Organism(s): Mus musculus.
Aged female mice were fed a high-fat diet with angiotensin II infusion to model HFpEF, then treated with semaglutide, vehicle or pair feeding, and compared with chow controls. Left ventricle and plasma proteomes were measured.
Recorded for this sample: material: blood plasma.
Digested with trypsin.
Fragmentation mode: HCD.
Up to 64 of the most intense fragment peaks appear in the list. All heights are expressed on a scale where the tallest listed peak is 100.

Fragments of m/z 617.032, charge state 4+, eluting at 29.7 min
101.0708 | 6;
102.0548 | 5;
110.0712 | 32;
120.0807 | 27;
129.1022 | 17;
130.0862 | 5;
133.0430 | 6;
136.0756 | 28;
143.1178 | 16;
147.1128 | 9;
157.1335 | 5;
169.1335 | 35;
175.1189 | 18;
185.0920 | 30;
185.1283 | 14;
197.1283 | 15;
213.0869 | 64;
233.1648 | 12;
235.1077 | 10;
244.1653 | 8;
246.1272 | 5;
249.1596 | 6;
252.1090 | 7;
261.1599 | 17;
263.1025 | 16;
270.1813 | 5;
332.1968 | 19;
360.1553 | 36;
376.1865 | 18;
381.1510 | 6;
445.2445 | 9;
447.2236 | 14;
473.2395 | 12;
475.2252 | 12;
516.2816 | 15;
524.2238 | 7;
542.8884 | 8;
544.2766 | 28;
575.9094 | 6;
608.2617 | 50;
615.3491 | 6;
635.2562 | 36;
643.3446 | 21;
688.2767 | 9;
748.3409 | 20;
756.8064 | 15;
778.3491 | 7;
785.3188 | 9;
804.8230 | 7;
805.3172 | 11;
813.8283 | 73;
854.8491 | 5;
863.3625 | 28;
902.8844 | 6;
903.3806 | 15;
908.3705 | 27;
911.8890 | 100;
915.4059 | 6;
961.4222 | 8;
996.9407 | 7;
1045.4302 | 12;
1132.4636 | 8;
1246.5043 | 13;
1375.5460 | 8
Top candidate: PDFLAVPVGGHENSHC(cam)IC(cam)GNER
Reliability: firm, 99%
Molecular formula: C103H157N33O34S2
Monoisotopic mass: 2464.1012 Da
Explained intensity: 89%
Protein match: Pregnancy zone protein (Pzp, Q61838)
Residues: 844-865
Organism: Mus musculus
Measured neutral mass: 2464.099 Da
Specificity: one end was not made by the enzyme
Peak annotations:
101.0708 | 6 (n/a);
102.0548 | 5 (Imm-E);
110.0712 | 32 (Imm-H);
120.0807 | 27 (Imm-F);
129.1022 | 17 (n/a);
130.0862 | 5 (n/a);
133.0430 | 6 (Imm-C(cam));
136.0756 | 28 (n/a);
143.1178 | 16 (n/a);
147.1128 | 9 (n/a);
157.1335 | 5 (LA-28 internal);
169.1335 | 35 (VP-28 internal);
175.1189 | 18 (y1);
185.0920 | 30 (a2);
185.1283 | 14 (LA internal);
197.1283 | 15 (VP internal);
213.0869 | 64 (b2);
233.1648 | 12 (FL-28 internal);
235.1077 | 10 (DF-28 internal);
244.1653 | 8 (n/a);
246.1272 | 5 (n/a);
249.1596 | 6 (n/a);
252.1090 | 7 (GGH internal);
261.1599 | 17 (FL internal);
263.1025 | 16 (DF internal);
270.1813 | 5 (n/a);
332.1968 | 19 (FLA internal);
360.1553 | 36 (b3);
376.1865 | 18 (DFL internal);
381.1510 | 6 (HEN internal);
445.2445 | 9 (a4);
447.2236 | 14 (DFLA internal);
473.2395 | 12 (b4);
475.2252 | 12 (y4);
516.2816 | 15 (a5);
524.2238 | 7 (n/a);
542.8884 | 8 (y14^3);
544.2766 | 28 (b5);
575.9094 | 6 (y15^3);
608.2617 | 50 (y16^3);
615.3491 | 6 (a6);
635.2562 | 36 (y5);
643.3446 | 21 (b6);
688.2767 | 9 (y11^2);
748.3409 | 20 (y6);
756.8064 | 15 (y12^2);
778.3491 | 7 (n/a);
785.3188 | 9 (y13^2);
804.8230 | 7 (y14-18^2);
805.3172 | 11 (y14-17^2);
813.8283 | 73 (y14^2);
854.8491 | 5 (y15-17^2);
863.3625 | 28 (y15^2);
902.8844 | 6 (y16-18^2);
903.3806 | 15 (y16-17^2);
908.3705 | 27 (y7);
911.8890 | 100 (y16^2);
915.4059 | 6 (n/a);
961.4222 | 8 (y17^2);
996.9407 | 7 (y18^2);
1045.4302 | 12 (y8);
1132.4636 | 8 (y9);
1246.5043 | 13 (y10);
1375.5460 | 8 (y11)